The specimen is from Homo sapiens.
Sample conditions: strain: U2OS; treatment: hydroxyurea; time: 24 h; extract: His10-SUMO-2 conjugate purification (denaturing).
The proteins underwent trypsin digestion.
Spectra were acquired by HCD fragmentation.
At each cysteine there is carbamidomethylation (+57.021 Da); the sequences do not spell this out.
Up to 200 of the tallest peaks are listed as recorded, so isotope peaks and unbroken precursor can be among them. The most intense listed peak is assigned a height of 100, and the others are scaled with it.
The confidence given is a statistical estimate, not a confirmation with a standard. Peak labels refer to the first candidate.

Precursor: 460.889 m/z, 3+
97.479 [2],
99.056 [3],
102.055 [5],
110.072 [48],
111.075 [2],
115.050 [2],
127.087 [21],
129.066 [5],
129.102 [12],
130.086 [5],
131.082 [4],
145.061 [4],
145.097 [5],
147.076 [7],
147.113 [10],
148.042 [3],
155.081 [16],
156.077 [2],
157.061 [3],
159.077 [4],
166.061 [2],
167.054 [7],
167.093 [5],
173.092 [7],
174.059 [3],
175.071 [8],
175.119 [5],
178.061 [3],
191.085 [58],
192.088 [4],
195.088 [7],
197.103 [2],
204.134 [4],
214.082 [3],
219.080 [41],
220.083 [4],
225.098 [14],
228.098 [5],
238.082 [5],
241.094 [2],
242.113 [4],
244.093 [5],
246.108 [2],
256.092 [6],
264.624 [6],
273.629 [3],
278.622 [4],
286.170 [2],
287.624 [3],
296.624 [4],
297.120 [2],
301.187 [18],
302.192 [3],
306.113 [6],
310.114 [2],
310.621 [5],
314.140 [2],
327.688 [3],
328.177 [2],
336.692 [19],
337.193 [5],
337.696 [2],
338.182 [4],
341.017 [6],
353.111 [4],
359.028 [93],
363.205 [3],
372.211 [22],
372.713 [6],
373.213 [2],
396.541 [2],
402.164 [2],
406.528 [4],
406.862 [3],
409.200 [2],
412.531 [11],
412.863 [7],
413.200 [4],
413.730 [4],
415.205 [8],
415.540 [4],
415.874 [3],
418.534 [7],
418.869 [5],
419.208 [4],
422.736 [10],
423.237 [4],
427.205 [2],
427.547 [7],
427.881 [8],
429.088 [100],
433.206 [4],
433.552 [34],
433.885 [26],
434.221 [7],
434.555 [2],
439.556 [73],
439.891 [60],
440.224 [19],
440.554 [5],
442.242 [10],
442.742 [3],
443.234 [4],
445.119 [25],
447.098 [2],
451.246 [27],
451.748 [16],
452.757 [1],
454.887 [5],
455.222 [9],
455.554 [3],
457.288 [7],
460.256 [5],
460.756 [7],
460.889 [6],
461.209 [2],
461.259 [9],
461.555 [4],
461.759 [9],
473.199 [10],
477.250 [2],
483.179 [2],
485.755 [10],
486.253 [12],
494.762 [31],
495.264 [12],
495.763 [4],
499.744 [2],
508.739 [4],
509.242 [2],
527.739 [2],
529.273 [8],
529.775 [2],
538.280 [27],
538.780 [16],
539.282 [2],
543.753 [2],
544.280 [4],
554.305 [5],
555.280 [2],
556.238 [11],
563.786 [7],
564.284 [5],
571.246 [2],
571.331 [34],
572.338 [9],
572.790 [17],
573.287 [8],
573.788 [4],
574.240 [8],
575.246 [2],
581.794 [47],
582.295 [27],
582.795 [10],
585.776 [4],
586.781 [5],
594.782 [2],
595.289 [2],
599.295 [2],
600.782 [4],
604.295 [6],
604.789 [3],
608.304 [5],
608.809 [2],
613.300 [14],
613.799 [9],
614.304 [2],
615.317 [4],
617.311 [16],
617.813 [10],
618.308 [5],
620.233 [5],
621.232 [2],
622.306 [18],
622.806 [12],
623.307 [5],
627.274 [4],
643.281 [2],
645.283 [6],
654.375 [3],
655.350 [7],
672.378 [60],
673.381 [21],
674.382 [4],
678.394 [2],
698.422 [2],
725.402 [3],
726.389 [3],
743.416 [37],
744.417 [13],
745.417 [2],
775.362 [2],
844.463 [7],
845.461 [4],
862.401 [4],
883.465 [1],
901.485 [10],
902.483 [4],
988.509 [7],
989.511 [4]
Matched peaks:
147.11,y1
204.13,y2
301.19,y3
457.29,y4
571.33,y5
286.17,y5 2+
672.38,y6
336.69,y6 2+
743.42,y7
372.21,y7 2+
844.46,y8
422.74,y8 2+
901.49,y9
451.25,y9 2+
988.51,y10
494.76,y10 2+
538.28,y11 2+
581.79,y12 2+
617.31,y13 2+
219.08,b2
306.11,b3
129.10,y1-H2O
130.09,y1-NH3
554.31,y5-NH3
654.38,y6-H2O
655.35,y6-NH3
327.69,y6-H2O 2+
328.18,y6-NH3 2+
725.40,y7-H2O
726.39,y7-NH3
363.21,y7-H2O 2+
413.73,y8-H2O 2+
442.24,y9-H2O 2+
485.76,y10-H2O 2+
486.25,y10-NH3 2+
529.27,y11-H2O 2+
572.79,y12-H2O 2+
608.30,y13-H2O 2+
155.08,b2-CH4SO
242.11,b3-CH4SO
473.20,b6-CH4SO
620.23,b7-H2O
645.28,b8-CH4SO
191.09,a2
439.56,precursor-CH4SO 3+
454.89,precursor-H2O 3+
460.89,precursor 3+
131.08,int(AS-CO)
145.06,int(SG)
145.10,int(TA-CO)
147.08,int(SS-CO)
157.06,int(SS-H2O)
159.08,int(AS)
173.09,int(TA)
175.07,int(SS)
228.10,int(ASS-H2O)
246.11,int(ASS)
443.23,int(ATNR)
192.09,a2 13C
220.08,b2 13C
302.19,y3 13C
337.19,y6 2+ 13C
337.70,y6 2+ 13C2
372.71,y7 2+ 13C
373.21,y7 2+ 13C2
423.24,y8 2+ 13C
439.89,precursor-CH4SO 3+ 13C
440.22,precursor-CH4SO 3+ 13C2
440.55,precursor-CH4SO 3+ 13C3
442.74,y9-H2O 2+ 13C
451.75,y9 2+ 13C
495.26,y10 2+ 13C
495.76,y10 2+ 13C2
529.78,y11-H2O 2+ 13C
538.78,y11 2+ 13C
539.28,y11 2+ 13C2
572.34,y5 13C
573.29,y12-H2O 2+ 13C
573.79,y12-H2O 2+ 13C2
582.30,y12 2+ 13C
582.80,y12 2+ 13C2
608.81,y13-H2O 2+ 13C
617.81,y13 2+ 13C
621.23,b7-H2O 13C
673.38,y6 13C
674.38,y6 13C2
744.42,y7 13C
745.42,y7 13C2
845.46,y8 13C
902.48,y9 13C
989.51,y10 13C
Plausible peptides:
1. M(ox)ASSSGTATNRPGK - 99%
Chemical formula: C53H93N19O22S | Monoisotopic mass: 1379.6463 Da | Explained intensity: 58% | Cleavages seen: 13 of 13 | Organism: Homo sapiens | Neutral mass: 1379.645 Da | Residues the ladder does not order: none